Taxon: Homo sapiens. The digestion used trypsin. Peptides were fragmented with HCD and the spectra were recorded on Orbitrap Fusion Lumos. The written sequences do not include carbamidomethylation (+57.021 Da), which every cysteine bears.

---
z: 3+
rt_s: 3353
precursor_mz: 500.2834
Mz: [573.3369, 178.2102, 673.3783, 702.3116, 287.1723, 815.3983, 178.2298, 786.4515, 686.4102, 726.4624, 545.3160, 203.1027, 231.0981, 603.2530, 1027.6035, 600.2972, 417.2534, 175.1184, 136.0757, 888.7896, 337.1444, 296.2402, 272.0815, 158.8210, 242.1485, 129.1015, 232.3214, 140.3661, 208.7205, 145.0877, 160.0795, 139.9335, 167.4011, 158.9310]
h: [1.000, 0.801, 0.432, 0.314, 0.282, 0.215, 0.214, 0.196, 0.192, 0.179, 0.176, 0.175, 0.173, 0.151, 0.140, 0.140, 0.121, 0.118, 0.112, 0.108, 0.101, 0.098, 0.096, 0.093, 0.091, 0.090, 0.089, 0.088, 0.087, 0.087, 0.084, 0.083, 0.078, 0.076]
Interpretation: TELQQLIQQK[GG]R - almost certain, 99%
Share of listed intensity explained: 26%
Backbone bonds with an ion: 8 of 10
From protein: Phosphoinositide 3-kinase regulatory subunit 4 (PIK3R4, Q99570)
Protein's organism: Homo sapiens
Observed mass: 1497.828 Da
Order not fixed by the main ion series: T1-E2, L3-Q4
Peak assignments: 175.1184 [y1]; 417.2534 [y2]; 545.3160 [y3]; 673.3783 [y4]; 786.4515 [y5]; 1027.6035 [y7]; 231.0981 [b2]; 600.2972 [b5]; 203.1027 [a2]